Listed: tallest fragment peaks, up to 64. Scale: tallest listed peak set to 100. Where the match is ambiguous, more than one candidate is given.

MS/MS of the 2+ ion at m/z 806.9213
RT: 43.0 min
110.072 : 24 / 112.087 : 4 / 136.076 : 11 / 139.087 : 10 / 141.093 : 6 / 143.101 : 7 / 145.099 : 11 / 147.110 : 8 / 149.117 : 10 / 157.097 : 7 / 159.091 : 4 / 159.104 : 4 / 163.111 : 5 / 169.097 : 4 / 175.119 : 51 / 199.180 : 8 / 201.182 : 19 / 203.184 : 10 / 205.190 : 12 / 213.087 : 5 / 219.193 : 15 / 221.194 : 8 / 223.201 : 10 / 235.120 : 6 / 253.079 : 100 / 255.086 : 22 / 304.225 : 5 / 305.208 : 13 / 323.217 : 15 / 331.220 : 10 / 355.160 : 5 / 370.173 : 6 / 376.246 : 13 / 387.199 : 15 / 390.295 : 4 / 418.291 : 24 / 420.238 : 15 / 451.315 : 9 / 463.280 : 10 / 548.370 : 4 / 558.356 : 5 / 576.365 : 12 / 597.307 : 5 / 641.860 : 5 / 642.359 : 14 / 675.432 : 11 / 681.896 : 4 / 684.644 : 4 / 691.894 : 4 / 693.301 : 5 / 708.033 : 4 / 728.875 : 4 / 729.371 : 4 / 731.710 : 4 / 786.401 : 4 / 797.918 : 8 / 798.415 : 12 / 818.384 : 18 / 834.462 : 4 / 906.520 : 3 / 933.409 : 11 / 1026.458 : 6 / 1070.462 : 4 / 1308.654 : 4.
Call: (itraq8)-DSVVEFWDRR
Assignment confidence: 90%
Other contenders: -
Modified residues: an iTRAQ 8-plex tag on the N-terminus | Elemental formula: C65[13C]7H109N20[15N]O21 | Matched intensity: 16% | Cleavages seen: 3 of 9 | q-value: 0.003 | From protein: Transporter (C7M84_014027, A0A423SUJ5) | Taxon: Penaeus vannamei | Observed mass: 1611.828 Da | Order taken from the database: S2-D8
Matched peaks:
110.072 : 24 [none] / 112.087 : 4 [immonium R-NH3] / 136.076 : 11 [none] / 139.087 : 10 [none] / 141.093 : 6 [none] / 143.101 : 7 [none] / 145.099 : 11 [none] / 147.110 : 8 [none] / 149.117 : 10 [none] / 157.097 : 7 [none] / 159.091 : 4 [immonium W] / 159.104 : 4 [none] / 163.111 : 5 [none] / 169.097 : 4 [none] / 175.119 : 51 [y1] / 199.180 : 8 [none] / 201.182 : 19 [none] / 203.184 : 10 [none] / 205.190 : 12 [none] / 213.087 : 5 [none] / 219.193 : 15 [none] / 221.194 : 8 [none] / 223.201 : 10 [none] / 235.120 : 6 [none] / 253.079 : 100 [none] / 255.086 : 22 [none] / 304.225 : 5 [none] / 305.208 : 13 [none] / 323.217 : 15 [none] / 331.220 : 10 [y2] / 355.160 : 5 [none] / 370.173 : 6 [none] / 376.246 : 13 [none] / 387.199 : 15 [none] / 390.295 : 4 [none] / 418.291 : 24 [none] / 420.238 : 15 [b1] / 451.315 : 9 [none] / 463.280 : 10 [none] / 548.370 : 4 [none] / 558.356 : 5 [none] / 576.365 : 12 [none] / 597.307 : 5 [y9^2+] / 641.860 : 5 [none] / 642.359 : 14 [none] / 675.432 : 11 [none] / 681.896 : 4 [none] / 684.644 : 4 [none] / 691.894 : 4 [none] / 693.301 : 5 [none] / 708.033 : 4 [none] / 728.875 : 4 [none] / 729.371 : 4 [none] / 731.710 : 4 [none] / 786.401 : 4 [none] / 797.918 : 8 [precursor-H2O^2+] / 798.415 : 12 [precursor-NH3^2+] / 818.384 : 18 [none] / 834.462 : 4 [none] / 906.520 : 3 [none] / 933.409 : 11 [none] / 1026.458 : 6 [none] / 1070.462 : 4 [none] / 1308.654 : 4 [none].

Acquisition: Organism(s): Penaeus vannamei. The sample: material: hepatopancreas; treatment: white spot syndrome virus infection; time: 12 h post infection. Digestion of the proteins employed trypsin. Spectra from Q Exactive HF.